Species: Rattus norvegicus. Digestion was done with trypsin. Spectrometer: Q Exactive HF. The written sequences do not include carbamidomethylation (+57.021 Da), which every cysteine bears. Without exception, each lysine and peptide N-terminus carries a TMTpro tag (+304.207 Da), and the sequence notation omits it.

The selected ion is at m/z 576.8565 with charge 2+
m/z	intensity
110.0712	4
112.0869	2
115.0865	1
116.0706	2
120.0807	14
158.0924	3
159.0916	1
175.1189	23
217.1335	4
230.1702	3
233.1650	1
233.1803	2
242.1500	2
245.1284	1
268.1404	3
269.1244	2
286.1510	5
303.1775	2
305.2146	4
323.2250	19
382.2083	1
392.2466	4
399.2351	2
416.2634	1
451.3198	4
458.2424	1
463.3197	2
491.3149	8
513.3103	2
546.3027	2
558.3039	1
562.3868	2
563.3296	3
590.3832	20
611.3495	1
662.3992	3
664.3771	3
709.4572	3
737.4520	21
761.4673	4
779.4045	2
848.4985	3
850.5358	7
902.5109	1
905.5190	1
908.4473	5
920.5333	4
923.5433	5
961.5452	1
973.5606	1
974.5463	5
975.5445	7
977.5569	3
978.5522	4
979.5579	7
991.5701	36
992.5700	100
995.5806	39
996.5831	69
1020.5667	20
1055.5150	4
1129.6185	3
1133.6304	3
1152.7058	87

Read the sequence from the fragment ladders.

The neutral mass of the precursor (m/z 576.8565, 2+) is 1151.698 Da.

y series, read from the C-terminus, starting from water plus a proton (19.018):
y1 175.1189: +156.1011 = R
y2 303.1775: +128.0586 = Q
y3 416.2634: +113.0859 = L/I
y4 563.3296: +147.0662 = F
y5 662.3992: +99.0696 = V
y6 761.4673: +99.0681 = V
Delta (MH+ - last y): 391.24 = S with the terminal +304.21

b ions read from the N-terminal end; the starting point is a proton (1.007):
b1 392.2466: +391.2393 = S with the terminal +304.21
b2 491.3149: +99.0683 = V
b3 590.3832: +99.0683 = V
b4 737.4520: +147.0688 = F
b5 850.5358: +113.0838 = L/I
The last b ion falls 284.16 short of MH+ minus water, which corresponds to a gap, perhaps Q + R

Peptide match SVVFLQR; calc. mass 1151.699 Da. These steps cannot tell L from I.

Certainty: 99%
What each peak is:
imm(R-NH3) 112.09
imm(F) 120.08
y1-NH3 158.09
y1 175.12
y2-NH3 286.15
y2 303.18
cleaved tag 305.21
b1 392.25
y3-NH3 399.24
y3 416.26
a2 463.32
b2 491.31
y4-NH3 546.30
a3 562.39
y4 563.33
b3 590.38
y5 662.40
a4 709.46
b4 737.45
y6 761.47
b5 850.54
parent 1152.71